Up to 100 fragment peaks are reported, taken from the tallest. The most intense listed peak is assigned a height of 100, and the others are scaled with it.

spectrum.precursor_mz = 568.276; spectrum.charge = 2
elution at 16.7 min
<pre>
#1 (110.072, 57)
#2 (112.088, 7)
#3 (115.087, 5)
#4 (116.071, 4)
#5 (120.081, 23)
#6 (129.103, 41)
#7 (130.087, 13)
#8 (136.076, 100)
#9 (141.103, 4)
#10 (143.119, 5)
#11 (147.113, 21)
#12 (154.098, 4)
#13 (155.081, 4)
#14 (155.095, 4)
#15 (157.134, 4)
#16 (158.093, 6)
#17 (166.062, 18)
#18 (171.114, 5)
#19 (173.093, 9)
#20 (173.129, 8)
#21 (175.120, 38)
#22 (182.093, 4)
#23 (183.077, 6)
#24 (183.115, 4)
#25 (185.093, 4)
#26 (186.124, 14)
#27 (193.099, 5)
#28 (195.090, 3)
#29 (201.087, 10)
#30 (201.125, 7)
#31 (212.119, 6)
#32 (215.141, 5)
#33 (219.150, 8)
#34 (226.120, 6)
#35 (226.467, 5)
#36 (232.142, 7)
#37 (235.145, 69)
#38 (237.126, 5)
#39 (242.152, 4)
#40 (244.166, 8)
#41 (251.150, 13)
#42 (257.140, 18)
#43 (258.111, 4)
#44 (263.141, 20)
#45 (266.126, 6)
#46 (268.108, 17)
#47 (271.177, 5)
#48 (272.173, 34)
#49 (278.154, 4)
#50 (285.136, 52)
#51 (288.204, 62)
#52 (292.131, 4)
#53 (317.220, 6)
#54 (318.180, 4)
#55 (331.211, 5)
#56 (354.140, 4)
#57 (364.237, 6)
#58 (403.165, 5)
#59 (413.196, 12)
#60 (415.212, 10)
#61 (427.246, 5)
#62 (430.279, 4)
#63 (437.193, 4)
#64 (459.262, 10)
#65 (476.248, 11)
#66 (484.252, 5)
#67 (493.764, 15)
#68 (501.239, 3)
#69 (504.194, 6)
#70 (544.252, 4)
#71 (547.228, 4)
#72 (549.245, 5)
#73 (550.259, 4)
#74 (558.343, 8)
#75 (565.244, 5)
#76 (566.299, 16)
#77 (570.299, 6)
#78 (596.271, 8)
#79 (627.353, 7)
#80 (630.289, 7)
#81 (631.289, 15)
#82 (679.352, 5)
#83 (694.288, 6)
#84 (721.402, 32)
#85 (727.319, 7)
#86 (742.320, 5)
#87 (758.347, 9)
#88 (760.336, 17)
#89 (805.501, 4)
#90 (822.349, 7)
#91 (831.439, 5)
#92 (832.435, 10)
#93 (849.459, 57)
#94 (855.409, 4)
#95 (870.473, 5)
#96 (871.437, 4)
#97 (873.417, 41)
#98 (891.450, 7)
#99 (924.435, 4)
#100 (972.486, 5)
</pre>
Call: YVLESEHMK
Confidence: 0.99
Chemical formula: C50H78N12O16S
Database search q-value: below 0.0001
Precursor neutral mass: 1134.537 Da
Residues whose order the peaks leave open: none
Fragment annotation:
imm. Y: 136.076
a2: 235.145
imm. H: 110.072
y1-H2O: 129.103
y7: 873.417
y1: 147.113
b2: 263.141
y6: 760.336
y5: 631.289
y1-NH3: 130.087
y3: 415.212
y8: 972.486
y6-H2O: 742.320
y4: 544.252
internal SEH: 354.140
y2: 278.154
y7-H2O: 855.409

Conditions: Peptides were produced with trypsin as the protease. Which fragmentation method? HCD.